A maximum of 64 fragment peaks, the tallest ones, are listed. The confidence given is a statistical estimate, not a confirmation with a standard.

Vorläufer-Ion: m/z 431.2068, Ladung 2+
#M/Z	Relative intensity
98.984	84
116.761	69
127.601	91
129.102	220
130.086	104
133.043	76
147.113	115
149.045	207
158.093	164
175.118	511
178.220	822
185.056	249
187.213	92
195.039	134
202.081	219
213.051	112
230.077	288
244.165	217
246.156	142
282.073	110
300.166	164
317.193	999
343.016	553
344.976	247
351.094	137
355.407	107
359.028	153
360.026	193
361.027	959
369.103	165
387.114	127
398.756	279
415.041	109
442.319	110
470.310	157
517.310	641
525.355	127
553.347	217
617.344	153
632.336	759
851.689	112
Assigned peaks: 175.118: y1 | 246.156: y2 | 317.193: y3 | 517.310: y5 | 632.336: y6 | 230.077: b2 | 158.093: y1-NH3 | 300.166: y3-NH3 | 213.051: b2-NH3 | 202.081: a2
Candidates:
- DNDSLAAR | firm
Molecular formula: C33H56N12O15
Bonds covered: 5 of 7
Order taken from the database: D1-N2, S4-L5

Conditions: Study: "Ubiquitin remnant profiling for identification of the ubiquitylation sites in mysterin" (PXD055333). In terms of species, the sample is from Homo sapiens. Recorded for this sample: strain: HEK293T; material: cells; genotype: mysterin RING finger and ATPase mutant (H4014N/K2426A/K2775A) overexpression; extract: K-ε-GG ubiquitin remnant peptide enrichment. The proteins were cleaved with trypsin. Instrument used: Orbitrap Fusion Lumos. Fragmentation used: HCD.